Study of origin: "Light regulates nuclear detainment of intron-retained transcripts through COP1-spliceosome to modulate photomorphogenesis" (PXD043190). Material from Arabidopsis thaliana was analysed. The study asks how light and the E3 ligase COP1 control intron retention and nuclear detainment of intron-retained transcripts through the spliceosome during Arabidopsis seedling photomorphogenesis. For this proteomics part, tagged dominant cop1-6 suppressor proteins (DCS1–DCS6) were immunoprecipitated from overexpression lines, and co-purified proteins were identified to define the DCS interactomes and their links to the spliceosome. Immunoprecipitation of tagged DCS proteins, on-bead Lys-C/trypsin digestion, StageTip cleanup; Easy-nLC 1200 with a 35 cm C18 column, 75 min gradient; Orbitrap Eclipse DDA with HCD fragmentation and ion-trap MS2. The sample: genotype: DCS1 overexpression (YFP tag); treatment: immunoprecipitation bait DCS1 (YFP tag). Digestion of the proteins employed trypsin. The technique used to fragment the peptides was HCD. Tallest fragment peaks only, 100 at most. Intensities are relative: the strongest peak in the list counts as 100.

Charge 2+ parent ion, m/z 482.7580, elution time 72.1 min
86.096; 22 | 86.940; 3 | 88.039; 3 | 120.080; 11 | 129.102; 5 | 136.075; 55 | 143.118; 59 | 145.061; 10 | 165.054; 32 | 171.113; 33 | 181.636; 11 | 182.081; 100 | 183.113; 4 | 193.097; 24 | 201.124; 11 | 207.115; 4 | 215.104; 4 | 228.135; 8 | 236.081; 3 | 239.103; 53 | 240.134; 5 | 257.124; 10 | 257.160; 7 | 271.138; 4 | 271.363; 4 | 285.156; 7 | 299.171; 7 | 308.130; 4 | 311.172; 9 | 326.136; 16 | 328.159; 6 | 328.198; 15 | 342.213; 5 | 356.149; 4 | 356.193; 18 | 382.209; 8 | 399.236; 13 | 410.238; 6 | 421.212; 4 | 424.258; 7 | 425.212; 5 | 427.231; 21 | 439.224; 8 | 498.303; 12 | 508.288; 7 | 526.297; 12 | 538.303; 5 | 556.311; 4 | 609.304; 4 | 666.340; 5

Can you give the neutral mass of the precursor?
Mass (neutral) 963.501 Da, computed as (m/z − 1.00728) × 2.

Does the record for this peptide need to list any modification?
None to report.

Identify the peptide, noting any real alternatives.
- AVAGAGVLSGY	0.99

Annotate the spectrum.
immonium L/I	86.096
immonium Y	136.075
a2	143.118
internal-SG	145.061
b2	171.113
y1	182.081
internal-LS-H2O	183.113
internal-LS	201.124
internal-VAG	228.135
y2	239.103
internal-AGAG	257.124
internal-GAGV	285.156
b4	299.171
y3	326.136
a6	399.236
y4-H2O	421.212
b6	427.231
y4	439.224
a7	498.303
b7-H2O	508.288
b7	526.297
y7	666.340

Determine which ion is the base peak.
m/z: 182.081 | Ion: y1 | Description: the last residue (Y), charge 1+

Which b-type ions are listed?
b2, b4, b6 and b7.